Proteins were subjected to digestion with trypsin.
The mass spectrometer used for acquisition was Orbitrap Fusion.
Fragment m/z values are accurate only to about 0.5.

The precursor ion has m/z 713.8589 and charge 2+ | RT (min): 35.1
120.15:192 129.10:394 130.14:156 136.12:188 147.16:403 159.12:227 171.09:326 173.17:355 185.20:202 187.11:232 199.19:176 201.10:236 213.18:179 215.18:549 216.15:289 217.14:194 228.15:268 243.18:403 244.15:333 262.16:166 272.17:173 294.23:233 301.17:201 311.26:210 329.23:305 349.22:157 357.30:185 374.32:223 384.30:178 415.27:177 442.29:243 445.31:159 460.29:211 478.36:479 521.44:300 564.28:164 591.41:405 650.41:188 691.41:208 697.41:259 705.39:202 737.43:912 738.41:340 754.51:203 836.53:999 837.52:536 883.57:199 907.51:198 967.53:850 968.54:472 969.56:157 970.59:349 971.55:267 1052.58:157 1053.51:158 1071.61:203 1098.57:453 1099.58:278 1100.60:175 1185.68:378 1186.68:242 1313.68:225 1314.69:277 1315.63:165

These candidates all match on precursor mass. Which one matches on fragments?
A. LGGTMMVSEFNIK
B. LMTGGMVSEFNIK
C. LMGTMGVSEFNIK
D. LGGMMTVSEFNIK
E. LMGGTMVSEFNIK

A
Matched b and y ions stand at 15 for A, 11 for B, 9 for C, 11 for D and 11 for E.

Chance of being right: 99%
Fragment matches: [(147.16, "y1"), (374.32, "y3"), (521.44, "y4"), (650.41, "y5"), (737.43, "y6"), (836.53, "y7"), (967.53, "y8"), (1098.57, "y9"), (1313.68, "y12"), (171.09, "b2"), (228.15, "b3"), (329.23, "b4"), (460.29, "b5"), (1053.51, "b10"), (129.10, "y1-H2O"), (243.18, "y2-NH3"), (357.30, "y3-NH3"), (311.26, "b4-H2O"), (442.29, "b5-H2O"), (301.17, "a4"), (591.41, "b6 or y10-H2O²⁺"), (120.15, "imm(F)"), (738.41, "y6+i"), (837.52, "y7+i"), (968.54, "y8+i"), (1099.58, "y9+i")]